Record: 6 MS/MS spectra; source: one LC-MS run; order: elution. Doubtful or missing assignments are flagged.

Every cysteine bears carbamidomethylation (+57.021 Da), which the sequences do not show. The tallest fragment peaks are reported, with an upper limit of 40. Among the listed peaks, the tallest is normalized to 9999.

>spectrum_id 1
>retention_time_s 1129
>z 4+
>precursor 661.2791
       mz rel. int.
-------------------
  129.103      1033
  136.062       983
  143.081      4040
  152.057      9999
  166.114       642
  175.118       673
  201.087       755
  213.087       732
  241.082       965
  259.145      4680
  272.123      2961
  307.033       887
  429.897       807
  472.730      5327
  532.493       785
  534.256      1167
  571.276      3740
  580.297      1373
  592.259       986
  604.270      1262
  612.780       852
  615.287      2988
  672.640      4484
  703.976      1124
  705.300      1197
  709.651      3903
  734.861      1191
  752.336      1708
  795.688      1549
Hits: {"AAEEQGDDQDS[+79.9663]EKSKPAGSDGERR": "good"}
Mass error: -0.6 ppm
Assigned peaks: b2 = 143.081; y2++ = 166.114; y1 = 175.118; y4++ = 259.145; b3 = 272.123; y12+++ = 429.897; y9++ = 472.730; y11++ = 580.297; y5-NH3 = 615.287; y19+++ = 705.300

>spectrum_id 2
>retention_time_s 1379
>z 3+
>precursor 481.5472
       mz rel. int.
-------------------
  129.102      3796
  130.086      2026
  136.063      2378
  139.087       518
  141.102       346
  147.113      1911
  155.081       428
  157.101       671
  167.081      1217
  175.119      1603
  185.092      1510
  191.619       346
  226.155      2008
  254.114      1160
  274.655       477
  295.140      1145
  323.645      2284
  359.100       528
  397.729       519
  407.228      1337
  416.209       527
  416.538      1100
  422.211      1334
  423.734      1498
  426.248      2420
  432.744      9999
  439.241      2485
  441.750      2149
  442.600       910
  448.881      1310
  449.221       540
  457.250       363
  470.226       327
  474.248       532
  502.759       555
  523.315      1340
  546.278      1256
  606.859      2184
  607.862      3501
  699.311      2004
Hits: {"S[+79.9663]PSSGSGGGGPKPYK": "fair", "SPS[+79.9663]SGSGGGGPKPYK": "speculative"}
These differ only in where the modification sits.
Assigned peaks for the leading candidate: y1-H2O = 129.102; y1-NH3 = 130.086; y1 = 147.113; b2-H3PO4 = 167.081; b3-H3PO4 = 254.114; y3 = 407.228; prec-H3PO4+++ = 448.881; y10++ = 474.248; y11++ = 502.759; y12++ = 546.278

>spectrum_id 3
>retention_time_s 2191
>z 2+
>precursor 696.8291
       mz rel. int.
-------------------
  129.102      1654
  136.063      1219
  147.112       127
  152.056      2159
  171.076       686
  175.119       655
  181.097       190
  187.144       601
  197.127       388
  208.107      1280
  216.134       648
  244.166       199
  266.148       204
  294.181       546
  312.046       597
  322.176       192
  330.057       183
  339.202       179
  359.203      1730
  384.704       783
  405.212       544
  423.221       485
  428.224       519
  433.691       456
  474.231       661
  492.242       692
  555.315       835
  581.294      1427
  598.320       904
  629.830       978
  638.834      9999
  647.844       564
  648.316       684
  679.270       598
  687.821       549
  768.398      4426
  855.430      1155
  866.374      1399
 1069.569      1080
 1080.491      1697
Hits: {"QPLTSPGS[+79.9663]VSPSR": "good"}
Mass error: -0.7 ppm
Assigned peaks: y1 = 175.119; b2-H2O = 208.107; b3-NH3 = 322.176; b3 = 339.202; y3 = 359.203; y8-H3PO4++ = 384.704; b4-NH3 = 423.221; y4-H2O = 428.224; y8++ = 433.691; prec-H3PO4++ = 647.844; prec-H2O++ = 687.821; y8-H3PO4 = 768.398; y9-H3PO4 = 855.430; y8 = 866.374; y11-H3PO4 = 1069.569

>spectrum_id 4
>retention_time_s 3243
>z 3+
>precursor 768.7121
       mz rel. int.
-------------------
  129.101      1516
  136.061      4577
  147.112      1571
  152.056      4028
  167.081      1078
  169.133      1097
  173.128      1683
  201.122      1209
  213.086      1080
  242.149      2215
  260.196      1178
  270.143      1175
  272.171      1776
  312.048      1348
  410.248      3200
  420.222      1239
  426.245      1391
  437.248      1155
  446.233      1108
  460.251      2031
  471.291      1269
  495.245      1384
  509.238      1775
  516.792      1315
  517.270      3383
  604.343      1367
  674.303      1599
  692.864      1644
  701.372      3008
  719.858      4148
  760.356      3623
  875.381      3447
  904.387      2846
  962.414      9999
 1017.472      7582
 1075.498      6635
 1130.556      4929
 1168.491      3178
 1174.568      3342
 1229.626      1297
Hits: {"GRLT[+79.9663]PSPDIIVLSDNEASSPR": "fair", "GRLTPS[+79.9663]PDIIVLSDNEASSPR": "speculative"}
These differ only in where the modification sits.
Assigned peaks for the leading candidate: int LS-CO = 173.128; int LS = 201.122; int PD = 213.086; y2 = 272.171; b4-H3PO4 = 410.248; y4 = 446.233; b9-H3PO4++ = 460.251; b9++ = 509.238; b10-H3PO4++ = 516.792; y5 = 517.270; b6-H2O = 674.303; y7 = 760.356; y8 = 875.381; b8 = 904.387; y9 = 962.414; b9 = 1017.472; y10 = 1075.498; b10 = 1130.556; y11 = 1174.568; b11 = 1229.626

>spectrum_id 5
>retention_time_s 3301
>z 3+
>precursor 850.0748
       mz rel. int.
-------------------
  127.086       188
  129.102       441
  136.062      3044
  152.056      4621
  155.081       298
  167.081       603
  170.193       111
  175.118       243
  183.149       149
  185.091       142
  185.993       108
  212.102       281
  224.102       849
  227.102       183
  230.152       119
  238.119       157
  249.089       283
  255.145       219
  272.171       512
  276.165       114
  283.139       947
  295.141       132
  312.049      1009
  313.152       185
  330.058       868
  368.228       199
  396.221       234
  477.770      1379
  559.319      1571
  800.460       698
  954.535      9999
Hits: {"M[+15.9949]TSS[+79.9663]PVGPGTASAGPSLPGGALPTSVR": "speculative", "M[+15.9949]TS[+79.9663]SPVGPGTASAGPSLPGGALPTSVR": "speculative", "M[+15.9949]TSSPVGPGTAS[+79.9663]AGPSLPGGALPTSVR": "speculative", "M[+15.9949]TSSPVGPGTASAGPS[+79.9663]LPGGALPTSVR": "speculative"}
These differ only in where the modification sits.
Assigned peaks for the leading candidate: int GP-CO = 127.086; int GP = 155.081; y1 = 175.118; b2-CH4SO = 185.091; int GPG = 212.102; b2 = 249.089; int PGGA = 283.139; int GPGT = 313.152; int PGGAL = 396.221; y10++ = 477.770; y5 = 559.319; y8 = 800.460; y10 = 954.535

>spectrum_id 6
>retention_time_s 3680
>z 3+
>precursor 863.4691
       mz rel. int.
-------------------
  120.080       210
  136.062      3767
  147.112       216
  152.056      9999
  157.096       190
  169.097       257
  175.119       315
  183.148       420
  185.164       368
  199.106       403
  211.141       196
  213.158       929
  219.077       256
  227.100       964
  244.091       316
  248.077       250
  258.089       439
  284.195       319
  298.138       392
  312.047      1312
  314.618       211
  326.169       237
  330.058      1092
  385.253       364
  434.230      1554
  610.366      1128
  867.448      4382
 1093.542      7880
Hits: {"VLAPLPDPGPPSLAVAPEPCPQPLR": "good"}
Mass error: +0.9 ppm
Assigned peaks: int AP = 169.097; y1 = 175.119; int PL-CO = 183.148; a2 = 185.164; int PE-CO = 199.106; int PL = 211.141; b2 = 213.158; int PE = 227.100; int PC = 258.089; b3 = 284.195; int APE = 298.138; int LPD = 326.169; y3 = 385.253; y7++ = 434.230; y5 = 610.366; y7 = 867.448; y9 = 1093.542

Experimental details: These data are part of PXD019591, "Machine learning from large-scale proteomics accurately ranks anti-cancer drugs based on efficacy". Sample source (organism): Homo sapiens. Sample details: material: cancer cell line. The sample was digested using trypsin. The measurements were made on Q Exactive Plus.